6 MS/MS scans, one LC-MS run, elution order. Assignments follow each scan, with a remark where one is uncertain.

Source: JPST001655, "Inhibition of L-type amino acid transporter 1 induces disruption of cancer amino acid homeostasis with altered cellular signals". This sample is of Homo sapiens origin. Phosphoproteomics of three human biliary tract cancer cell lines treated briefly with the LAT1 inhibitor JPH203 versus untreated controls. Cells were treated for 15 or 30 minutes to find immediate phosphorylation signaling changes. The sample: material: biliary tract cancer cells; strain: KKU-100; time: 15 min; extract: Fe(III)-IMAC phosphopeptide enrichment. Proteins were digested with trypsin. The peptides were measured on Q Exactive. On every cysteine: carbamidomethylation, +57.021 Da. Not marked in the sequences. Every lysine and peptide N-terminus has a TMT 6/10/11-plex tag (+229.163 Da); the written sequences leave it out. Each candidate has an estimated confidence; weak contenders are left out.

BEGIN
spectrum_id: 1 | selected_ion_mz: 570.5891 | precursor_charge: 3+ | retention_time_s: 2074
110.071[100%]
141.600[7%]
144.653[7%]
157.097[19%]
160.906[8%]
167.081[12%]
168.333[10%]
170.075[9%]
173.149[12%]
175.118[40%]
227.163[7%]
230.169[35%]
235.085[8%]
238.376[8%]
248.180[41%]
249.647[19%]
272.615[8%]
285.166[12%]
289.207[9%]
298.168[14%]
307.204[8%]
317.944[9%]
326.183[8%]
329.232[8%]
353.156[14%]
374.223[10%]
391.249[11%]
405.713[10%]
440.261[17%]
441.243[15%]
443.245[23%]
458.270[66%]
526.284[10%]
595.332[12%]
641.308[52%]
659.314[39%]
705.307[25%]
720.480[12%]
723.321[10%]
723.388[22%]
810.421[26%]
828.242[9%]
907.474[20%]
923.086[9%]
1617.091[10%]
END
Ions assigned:
m/z 175.118: y1 +R
m/z 458.270: y4 +PSV
m/z 595.332: y5 +H
m/z 298.168: y5(2+)
m/z 723.388: y7 +GA
m/z 810.421: y8 +S
m/z 405.713: y8(2+)
m/z 907.474: y9 +P
m/z 374.223: b2 +SG
m/z 440.261: y4-H2O
m/z 441.243: y4-NH3
m/z 443.245: b3-H3PO4
m/z 705.307: b5-H3PO4
m/z 289.207: a1
m/z 353.156: internal SGAH
m/z 110.071: immonium H
m/z 230.169: intact tag
Plausible peptides:
#1 SGS(ph)M(ox)DPSGAHPSVR, probability 95%
#2 S(ph)GSM(ox)DPSGAHPSVR, probability 5%
The doubt is over which residue is modified.
Mods: phosphorylation on S3 and oxidation on M4
Precursor mass error: +0.7 ppm
Bonds covered: 7 of 13
Neutral mass: 1708.745 Da

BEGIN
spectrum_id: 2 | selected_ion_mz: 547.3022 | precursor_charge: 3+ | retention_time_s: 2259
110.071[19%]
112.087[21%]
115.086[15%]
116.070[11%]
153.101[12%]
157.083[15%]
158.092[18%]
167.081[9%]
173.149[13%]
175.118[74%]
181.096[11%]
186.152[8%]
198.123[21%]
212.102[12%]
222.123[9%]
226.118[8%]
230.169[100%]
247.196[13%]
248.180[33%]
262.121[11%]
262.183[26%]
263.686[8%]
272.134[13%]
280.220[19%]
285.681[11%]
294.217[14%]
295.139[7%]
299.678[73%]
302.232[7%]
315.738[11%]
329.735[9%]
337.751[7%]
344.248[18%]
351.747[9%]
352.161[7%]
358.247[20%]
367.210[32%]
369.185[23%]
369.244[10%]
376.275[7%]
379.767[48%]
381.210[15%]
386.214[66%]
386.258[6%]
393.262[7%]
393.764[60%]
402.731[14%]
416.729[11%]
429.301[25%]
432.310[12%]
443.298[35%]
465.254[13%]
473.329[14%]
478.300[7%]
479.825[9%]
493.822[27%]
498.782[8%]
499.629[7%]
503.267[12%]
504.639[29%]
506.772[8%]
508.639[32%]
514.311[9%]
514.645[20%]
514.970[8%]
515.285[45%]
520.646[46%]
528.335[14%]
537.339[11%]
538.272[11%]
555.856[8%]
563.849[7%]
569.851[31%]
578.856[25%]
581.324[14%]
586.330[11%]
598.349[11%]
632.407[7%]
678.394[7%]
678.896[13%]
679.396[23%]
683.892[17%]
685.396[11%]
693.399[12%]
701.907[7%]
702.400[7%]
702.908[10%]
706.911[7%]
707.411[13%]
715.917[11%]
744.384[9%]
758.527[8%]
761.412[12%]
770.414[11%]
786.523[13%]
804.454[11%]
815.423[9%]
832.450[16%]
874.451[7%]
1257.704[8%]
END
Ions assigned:
m/z 175.118: y1 +R
m/z 386.214: y3 +PN
m/z 294.217: b1(2+) +K
m/z 329.735: b2(2+) +A
m/z 358.247: b3(2+) +G
m/z 786.523: b4 +A
m/z 393.764: b4(2+)
m/z 443.298: b5(2+) +V
m/z 493.822: b6(2+) +T
m/z 537.339: b7(2+) +S
m/z 158.092: y1-NH3
m/z 272.134: y2-NH3
m/z 369.185: y3-NH3
m/z 528.335: b7-H2O(2+)
m/z 578.856: b8-H3PO4(2+)
m/z 758.527: a4
m/z 514.645: parent-H3PO4(3+)
m/z 112.087: immonium R-NH3
m/z 230.169: intact tag
Plausible peptides:
#1 KAGAVTST(ph)PNR, probability 70%
#2 KAGAVTS(ph)TPNR, probability 30%
The doubt is over which residue is modified.
Neutral mass: 1638.885 Da

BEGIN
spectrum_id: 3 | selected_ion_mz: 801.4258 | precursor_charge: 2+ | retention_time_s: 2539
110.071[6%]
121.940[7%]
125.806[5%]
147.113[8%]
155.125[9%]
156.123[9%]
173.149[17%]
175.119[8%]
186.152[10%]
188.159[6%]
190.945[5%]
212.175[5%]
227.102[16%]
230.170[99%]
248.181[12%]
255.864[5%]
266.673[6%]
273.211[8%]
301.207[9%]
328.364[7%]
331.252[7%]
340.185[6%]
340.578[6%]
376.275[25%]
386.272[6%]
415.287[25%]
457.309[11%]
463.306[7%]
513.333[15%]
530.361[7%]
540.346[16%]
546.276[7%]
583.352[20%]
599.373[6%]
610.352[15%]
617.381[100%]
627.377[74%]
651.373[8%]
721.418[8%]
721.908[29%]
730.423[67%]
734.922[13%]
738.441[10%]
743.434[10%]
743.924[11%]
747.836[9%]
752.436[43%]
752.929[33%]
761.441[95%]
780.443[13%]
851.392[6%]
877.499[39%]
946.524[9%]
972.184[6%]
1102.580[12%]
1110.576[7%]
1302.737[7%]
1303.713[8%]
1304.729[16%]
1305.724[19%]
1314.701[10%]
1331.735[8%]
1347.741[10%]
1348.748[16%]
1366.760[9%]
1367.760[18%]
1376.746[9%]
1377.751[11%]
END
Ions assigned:
m/z 376.275: y1 +K
m/z 463.306: y2 +S
m/z 617.381: y4 +PG
m/z 780.443: y5 +Y
m/z 877.499: y6 +P
m/z 301.207: b1 +A
m/z 457.309: b2 +R
m/z 599.373: y4-H2O
m/z 946.524: y7-H3PO4
m/z 540.346: b3-H2O
m/z 627.377: b4-H3PO4
m/z 273.211: a1
m/z 530.361: a3
m/z 752.436: parent-H3PO4(2+)
m/z 230.170: intact tag
Plausible peptides:
#1 ARTS(ph)PYPGSK, probability 90%
#2 ART(ph)SPYPGSK, probability 5%
The doubt is over which residue is modified.
Mods: phosphorylation on S4
Precursor mass error: -0.6 ppm
Bonds covered: 7 of 9
Neutral mass: 1600.837 Da

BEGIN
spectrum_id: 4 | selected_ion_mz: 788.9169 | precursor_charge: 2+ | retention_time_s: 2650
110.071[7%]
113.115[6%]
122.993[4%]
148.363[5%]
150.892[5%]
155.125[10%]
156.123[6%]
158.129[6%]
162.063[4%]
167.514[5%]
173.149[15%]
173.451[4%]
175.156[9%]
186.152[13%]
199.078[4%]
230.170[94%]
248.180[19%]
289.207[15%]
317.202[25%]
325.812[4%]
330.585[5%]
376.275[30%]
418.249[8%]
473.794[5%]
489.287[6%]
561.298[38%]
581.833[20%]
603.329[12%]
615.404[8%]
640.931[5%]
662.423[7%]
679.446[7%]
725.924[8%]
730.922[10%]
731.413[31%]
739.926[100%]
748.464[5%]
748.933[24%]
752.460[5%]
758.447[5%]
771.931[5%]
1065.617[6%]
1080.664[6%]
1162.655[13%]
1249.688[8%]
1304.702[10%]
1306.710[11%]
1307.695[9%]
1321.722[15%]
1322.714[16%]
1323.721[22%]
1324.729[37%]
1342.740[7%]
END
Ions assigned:
m/z 376.275: y1 +K
m/z 679.446: y3 +FR
m/z 317.202: b1 +S
m/z 418.249: b2 +T
m/z 489.287: b3 +A
m/z 603.329: b4 +N
m/z 662.423: y3-NH3
m/z 748.464: y4-H3PO4
m/z 1162.655: y8-H3PO4
m/z 581.833: y8-H3PO4(2+)
m/z 289.207: a1
m/z 739.926: parent-H3PO4(2+)
m/z 230.170: intact tag
Plausible peptides:
#1 STANQS(ph)FRK, probability 99%
Mods: phosphorylation on S6
Precursor mass error: +1.0 ppm
Bonds covered: 6 of 8
Neutral mass: 1575.819 Da

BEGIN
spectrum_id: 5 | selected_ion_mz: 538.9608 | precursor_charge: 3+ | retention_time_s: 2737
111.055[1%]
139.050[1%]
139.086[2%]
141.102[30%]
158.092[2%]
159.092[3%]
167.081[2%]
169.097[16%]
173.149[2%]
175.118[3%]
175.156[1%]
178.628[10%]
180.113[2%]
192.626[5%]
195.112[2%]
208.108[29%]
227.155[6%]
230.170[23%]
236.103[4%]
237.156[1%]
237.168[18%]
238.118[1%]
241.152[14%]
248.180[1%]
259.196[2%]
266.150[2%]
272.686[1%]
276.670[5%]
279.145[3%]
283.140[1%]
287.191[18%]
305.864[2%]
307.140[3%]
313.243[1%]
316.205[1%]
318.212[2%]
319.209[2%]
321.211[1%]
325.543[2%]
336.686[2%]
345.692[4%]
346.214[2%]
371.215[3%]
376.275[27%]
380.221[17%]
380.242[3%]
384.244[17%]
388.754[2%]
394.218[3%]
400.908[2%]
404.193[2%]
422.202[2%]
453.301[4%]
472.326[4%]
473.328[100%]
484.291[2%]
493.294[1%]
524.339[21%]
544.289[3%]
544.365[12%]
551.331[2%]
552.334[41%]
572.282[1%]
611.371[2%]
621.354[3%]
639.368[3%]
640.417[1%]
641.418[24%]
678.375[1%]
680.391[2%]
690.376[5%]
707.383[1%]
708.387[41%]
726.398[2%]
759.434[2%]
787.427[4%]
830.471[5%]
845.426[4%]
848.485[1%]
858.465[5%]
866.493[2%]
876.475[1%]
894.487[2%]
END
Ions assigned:
m/z 376.275: y1 +K
m/z 473.328: y2 +P
m/z 237.168: y2(2+)
m/z 544.365: y3 +A
m/z 272.686: y3(2+)
m/z 641.418: y4 +P
m/z 321.211: y4(2+)
m/z 287.191: b1 +G
m/z 384.244: b2 +P
m/z 552.334: b4 +PA
m/z 639.368: b5 +S
m/z 621.354: b5-H2O
m/z 708.387: b6-H3PO4
m/z 876.475: b8-H3PO4
m/z 259.196: a1
m/z 453.301: a3
m/z 524.339: a4
m/z 611.371: a5
m/z 141.102: internal PA-CO
m/z 169.097: internal PA
m/z 195.112: internal PP
m/z 266.150: internal PPA
m/z 230.170: intact tag
Plausible peptides:
#1 GPPASS(ph)PAPAPK, probability 98%
Mods: phosphorylation on S6
Precursor mass error: +1.3 ppm
Bonds covered: 8 of 11
Neutral mass: 1613.861 Da

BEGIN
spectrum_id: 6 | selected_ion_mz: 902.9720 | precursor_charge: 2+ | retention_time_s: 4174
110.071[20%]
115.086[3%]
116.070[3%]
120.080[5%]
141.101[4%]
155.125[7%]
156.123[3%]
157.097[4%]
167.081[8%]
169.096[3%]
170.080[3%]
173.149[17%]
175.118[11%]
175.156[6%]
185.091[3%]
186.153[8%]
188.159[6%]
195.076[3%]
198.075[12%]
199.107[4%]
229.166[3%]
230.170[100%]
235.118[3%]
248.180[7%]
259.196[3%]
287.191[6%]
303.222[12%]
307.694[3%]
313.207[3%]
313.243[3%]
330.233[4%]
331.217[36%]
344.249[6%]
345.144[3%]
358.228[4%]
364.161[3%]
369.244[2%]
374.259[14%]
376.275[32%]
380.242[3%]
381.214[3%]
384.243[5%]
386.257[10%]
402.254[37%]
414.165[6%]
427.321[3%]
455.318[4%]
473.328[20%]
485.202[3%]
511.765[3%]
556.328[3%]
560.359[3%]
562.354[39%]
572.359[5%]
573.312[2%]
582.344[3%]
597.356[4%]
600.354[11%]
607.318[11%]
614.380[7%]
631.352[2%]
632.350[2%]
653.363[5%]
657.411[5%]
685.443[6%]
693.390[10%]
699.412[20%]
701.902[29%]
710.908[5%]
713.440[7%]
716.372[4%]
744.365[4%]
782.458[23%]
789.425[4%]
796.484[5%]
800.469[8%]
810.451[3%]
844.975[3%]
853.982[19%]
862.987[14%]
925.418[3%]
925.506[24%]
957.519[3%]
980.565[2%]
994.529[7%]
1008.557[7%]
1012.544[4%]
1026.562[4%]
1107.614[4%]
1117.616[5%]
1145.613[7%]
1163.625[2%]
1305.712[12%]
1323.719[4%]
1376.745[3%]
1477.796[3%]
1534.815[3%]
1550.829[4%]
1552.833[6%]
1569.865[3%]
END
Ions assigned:
m/z 376.275: y1 +K
m/z 562.354: y2 +W
m/z 699.412: y3 +H
m/z 925.506: y5 +PE
m/z 331.217: b1 +T
m/z 402.254: b2 +A
m/z 600.354: b4 +PT
m/z 713.440: b5 +L
m/z 810.451: y4-H2O
m/z 994.529: y6-H3PO4
m/z 1107.614: y7-H3PO4
m/z 1305.712: y9-H3PO4
m/z 653.363: y9-H3PO4(2+)
m/z 1376.745: y10-H3PO4
m/z 384.243: b2-H2O
m/z 582.344: b4-H2O
m/z 782.458: b6-H3PO4
m/z 1008.557: b8-H3PO4
m/z 1145.613: b9-H3PO4
m/z 573.312: b9-H3PO4(2+)
m/z 303.222: a1
m/z 374.259: a2
m/z 572.359: a4
m/z 685.443: a5
m/z 853.982: parent-H3PO4(2+)
m/z 141.101: internal AP-CO
m/z 169.096: internal AP
m/z 199.107: internal PT
m/z 364.161: internal PEH
m/z 110.071: immonium H
m/z 230.170: intact tag
Plausible peptides:
#1 TAPTLS(ph)PEHWK, probability 99%
Mods: phosphorylation on S6
Precursor mass error: -1.8 ppm
Bonds covered: 8 of 10
Neutral mass: 1803.929 Da